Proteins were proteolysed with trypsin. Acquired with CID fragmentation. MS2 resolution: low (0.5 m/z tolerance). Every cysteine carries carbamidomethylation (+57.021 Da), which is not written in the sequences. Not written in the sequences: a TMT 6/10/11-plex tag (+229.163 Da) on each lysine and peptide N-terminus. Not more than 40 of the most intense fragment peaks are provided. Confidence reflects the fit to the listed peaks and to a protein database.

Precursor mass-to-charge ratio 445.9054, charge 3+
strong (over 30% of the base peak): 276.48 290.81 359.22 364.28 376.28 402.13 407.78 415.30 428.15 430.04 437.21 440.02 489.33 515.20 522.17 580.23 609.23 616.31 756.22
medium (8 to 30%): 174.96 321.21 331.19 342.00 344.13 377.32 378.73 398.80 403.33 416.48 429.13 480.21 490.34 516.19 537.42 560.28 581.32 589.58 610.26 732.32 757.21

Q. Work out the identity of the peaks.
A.
ion	m/z
y1	174.96
b3^2+	290.81
y3-NH3	342.00
b1	344.13
y3	359.22
b4^2+	364.28
y6^2+	378.73
b5-H2O^2+	398.80
b5^2+	407.78
a2	415.30
precursor-H2O^3+	440.02
b6-H2O^2+	480.21
b6^2+	489.33
y4	522.17
b3	580.23
y5	609.23
y5 isotope	610.26
y6	756.22
y6 isotope	757.21

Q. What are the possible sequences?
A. NVHFSYPSR (near certain, 99%)

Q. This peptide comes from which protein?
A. ATP-dependent translocase ABCB1 (ABCB1, P08183), residues 396 to 404.

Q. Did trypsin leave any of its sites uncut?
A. It has none.

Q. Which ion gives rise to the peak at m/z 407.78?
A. The signal at m/z 407.78 is annotated b5^2+: the first 5 residues (NVHFS), charge 2+.